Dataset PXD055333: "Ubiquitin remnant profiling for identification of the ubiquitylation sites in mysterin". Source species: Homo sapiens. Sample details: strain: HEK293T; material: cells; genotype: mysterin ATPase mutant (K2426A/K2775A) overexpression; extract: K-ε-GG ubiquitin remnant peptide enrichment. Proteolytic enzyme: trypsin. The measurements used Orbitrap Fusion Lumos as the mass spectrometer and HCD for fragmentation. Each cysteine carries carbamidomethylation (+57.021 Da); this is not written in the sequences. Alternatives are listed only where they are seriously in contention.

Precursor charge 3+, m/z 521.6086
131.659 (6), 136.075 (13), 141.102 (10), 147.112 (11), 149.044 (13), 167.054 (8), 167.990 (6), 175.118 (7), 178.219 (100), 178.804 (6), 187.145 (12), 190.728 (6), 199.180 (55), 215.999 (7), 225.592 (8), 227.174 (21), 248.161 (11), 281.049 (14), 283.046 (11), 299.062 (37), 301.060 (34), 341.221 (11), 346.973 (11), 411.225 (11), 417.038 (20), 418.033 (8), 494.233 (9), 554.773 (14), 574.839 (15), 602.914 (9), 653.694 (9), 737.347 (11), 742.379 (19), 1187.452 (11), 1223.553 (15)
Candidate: IIIDK[+114.0429]EYYYTK [near certain, 99%]
Modifications: a diglycine remnant of ubiquitin on K5
Chemical formula: C74H111N15O22
Calculated monoisotopic mass: 1561.8028 Da
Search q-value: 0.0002
Organism: Homo sapiens
Stretches of unproven order: K5-E6
Assignments:
136.08: imm(Y)
147.11: y1
199.18: a2
227.17: b2
248.16: y2
411.23: y3
554.77: y7 2+
737.35: y5
1223.55: y8